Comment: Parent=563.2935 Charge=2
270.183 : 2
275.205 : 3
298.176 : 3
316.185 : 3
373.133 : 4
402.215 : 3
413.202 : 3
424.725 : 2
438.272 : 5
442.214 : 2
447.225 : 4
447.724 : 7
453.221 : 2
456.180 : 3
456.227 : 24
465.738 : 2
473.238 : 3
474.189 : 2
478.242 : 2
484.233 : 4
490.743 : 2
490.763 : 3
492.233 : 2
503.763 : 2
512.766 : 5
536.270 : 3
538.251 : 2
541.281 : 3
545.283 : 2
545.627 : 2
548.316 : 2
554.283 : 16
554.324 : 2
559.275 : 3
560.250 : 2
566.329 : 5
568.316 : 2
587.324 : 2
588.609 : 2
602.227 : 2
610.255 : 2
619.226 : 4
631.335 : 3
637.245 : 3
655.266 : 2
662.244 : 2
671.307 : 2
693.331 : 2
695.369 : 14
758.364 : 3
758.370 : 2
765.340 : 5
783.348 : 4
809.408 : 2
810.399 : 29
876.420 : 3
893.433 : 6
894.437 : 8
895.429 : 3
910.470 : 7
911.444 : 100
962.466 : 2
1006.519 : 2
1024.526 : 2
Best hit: TLTN(+0.98)EQYKK (0.99)
PTMs: deamidation on N4 | Molecular formula: C49H80N12O18 | Monoisotopic mass: 1124.5714 Da | Mass error: +1.0 ppm | Intensity explained: 66% | Bond coverage: 7 of 8 | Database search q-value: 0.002 | Residues whose order the peaks leave open: none
Ions assigned:
- 911.444: y7
- 810.399: y6
- 456.227: y7++
- 554.283: parent-H2O++
- 695.369: y5
- 893.433: y7-H2O
- 438.272: y3
- 566.329: y4
- 512.766: y8++
- 373.133: N(+0.98)EQ internal
- 447.225: y7-H2O++
- 298.176: b3-H2O
- 413.202: b4-H2O
- 316.185: b3
- 275.205: y2
- 560.250: b5
- 1024.526: y8
- 503.763: y8-H2O++
- 1006.519: y8-H2O
- 548.316: y4-H2O

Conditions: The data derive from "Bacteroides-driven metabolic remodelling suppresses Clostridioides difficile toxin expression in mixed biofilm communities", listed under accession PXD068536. Organism: Phocaeicola dorei CL02T00C15. Recorded for this sample: strain: CL02T00C15; medium: SAB+ broth. Enzyme used for proteolysis: trypsin. Data were collected on timsTOF Pro.